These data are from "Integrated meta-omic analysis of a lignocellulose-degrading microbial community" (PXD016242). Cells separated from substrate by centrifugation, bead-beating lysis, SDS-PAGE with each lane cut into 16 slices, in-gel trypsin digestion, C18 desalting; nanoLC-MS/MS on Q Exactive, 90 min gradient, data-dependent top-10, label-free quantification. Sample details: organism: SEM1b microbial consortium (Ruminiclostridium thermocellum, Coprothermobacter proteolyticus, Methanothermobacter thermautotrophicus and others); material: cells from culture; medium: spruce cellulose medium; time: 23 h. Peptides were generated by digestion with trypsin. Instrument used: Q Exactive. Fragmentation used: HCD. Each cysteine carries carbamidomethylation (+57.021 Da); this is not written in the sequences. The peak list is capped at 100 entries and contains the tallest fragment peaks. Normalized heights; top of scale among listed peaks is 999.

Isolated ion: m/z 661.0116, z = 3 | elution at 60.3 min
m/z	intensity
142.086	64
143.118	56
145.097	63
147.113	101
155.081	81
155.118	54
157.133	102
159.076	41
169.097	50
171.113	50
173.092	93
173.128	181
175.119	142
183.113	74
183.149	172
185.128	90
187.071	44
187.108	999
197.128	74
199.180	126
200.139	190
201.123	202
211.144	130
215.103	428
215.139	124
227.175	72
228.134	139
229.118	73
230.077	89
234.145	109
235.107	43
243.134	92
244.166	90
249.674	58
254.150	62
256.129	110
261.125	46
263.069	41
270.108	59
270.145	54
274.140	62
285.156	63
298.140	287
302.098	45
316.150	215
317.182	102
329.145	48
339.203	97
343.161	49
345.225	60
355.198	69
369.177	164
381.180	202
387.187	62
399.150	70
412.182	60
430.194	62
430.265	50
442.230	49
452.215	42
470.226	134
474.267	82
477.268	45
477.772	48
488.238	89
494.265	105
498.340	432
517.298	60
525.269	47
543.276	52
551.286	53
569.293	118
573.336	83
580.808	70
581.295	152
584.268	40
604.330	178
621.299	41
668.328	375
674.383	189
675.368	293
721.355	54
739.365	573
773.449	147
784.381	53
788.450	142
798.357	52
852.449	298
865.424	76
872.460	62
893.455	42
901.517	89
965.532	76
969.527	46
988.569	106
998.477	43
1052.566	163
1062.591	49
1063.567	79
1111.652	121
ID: DVTGTVENISLIAASIM(diox)SK, probability 85%
Chemical formula: C83H145N21O32S; Monoisotopic mass: 1980.0085 Da; Matched intensity: 34%; Cleavages seen: 9 of 18; Species: Thermoclostridium stercorarium; Neutral mass: 1980.013 Da; Order not shown by the fragments: D1-V2, G4-I9, A14-M17
Identified fragments: y1 (147.11), y2 (234.15), y6 (668.33), y7 (739.37), y8 (852.45), y9 (965.53), y10 (1052.57), b2 (215.10), b3 (316.15), y7-H2O (721.36), y9-H2O++ (474.27), b3-H2O (298.14), b8-H2O (798.36), b10-H2O (998.48), a2 (187.11), int(VEN) (343.16), int(GTVE) (387.19)